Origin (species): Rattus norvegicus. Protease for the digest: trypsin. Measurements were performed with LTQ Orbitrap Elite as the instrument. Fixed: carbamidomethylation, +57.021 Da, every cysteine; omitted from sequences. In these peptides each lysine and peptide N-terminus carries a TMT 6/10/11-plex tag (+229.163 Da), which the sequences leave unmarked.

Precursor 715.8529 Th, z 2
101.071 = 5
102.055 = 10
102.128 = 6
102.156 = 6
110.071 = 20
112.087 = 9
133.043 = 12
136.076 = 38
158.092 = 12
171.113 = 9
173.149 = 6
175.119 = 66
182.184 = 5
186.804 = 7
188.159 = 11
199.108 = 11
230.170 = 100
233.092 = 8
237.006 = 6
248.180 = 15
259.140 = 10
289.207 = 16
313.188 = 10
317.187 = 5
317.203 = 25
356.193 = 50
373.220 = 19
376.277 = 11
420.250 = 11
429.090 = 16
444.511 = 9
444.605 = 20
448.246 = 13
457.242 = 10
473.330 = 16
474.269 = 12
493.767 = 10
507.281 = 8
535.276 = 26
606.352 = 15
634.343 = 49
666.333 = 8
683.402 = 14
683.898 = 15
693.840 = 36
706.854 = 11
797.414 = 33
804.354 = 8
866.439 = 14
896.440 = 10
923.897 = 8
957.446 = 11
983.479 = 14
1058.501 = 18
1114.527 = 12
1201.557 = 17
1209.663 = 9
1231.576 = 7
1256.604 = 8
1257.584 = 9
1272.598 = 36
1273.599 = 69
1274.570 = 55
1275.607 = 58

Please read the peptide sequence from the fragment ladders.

Precursor m/z 715.8529 at 2+ works out to 1429.691 Da neutral mass.

Start at 19.018 (water plus a proton) and follow the y series from the C-terminus:
y1 175.119: +156.101 = R
y3 373.220: +198.101 = a gap that may be P + T (this step gives no order)
y4 474.269: +101.049 = T
y(n) 896.440: +422.171 = an unresolved gap
y(n) 983.479: +87.039 = S
y(n) 1114.527: +131.048 = M
What remains between the final y ion and the whole peptide (MH+)? 316.17 = S with the terminal +229.16

b ions read from the N-terminal end; the starting point is a proton (1.007):
b1 317.203: +316.196 = S with the terminal +229.16
b2 448.246: +131.043 = M
b3 535.276: +87.030 = S
b4 634.343: +99.067 = V
b5 797.414: +163.071 = Y
b6 957.446: +160.032 = C(+57.02)
b7 1058.501: +101.055 = T
b9 1256.604: +198.103 = a gap that may be P + T (this step gives no order)
The gap from the last b ion to the whole peptide (MH+, less water) is 156.08, which corresponds to R

What the steps support is SMSVYCT[198.103 Da]R; they leave the rest open.

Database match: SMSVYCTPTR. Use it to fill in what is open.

198.103: PT, 198.100 by calculation
Whole peptide: calculated 1429.690 Da, measured 1429.691.

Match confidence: 0.99
Labelled peaks: immonium R-NH3 112.09, immonium C(cam) 133.04, immonium Y 136.08, y1-NH3 158.09, y1 175.12, whole tag 230.17, y2-NH3 259.14, a1 289.21, b1 317.20, y3-NH3 356.19, y3 373.22, a2 420.25, b2 448.25, y4-NH3 457.24, y4 474.27, a3 507.28, b3 535.28, a4 606.35, b4 634.34, prec-H2O^2 706.85, b5 797.41, y7 896.44, b6 957.45, y8 983.48, b7 1058.50, y9 1114.53, b9 1256.60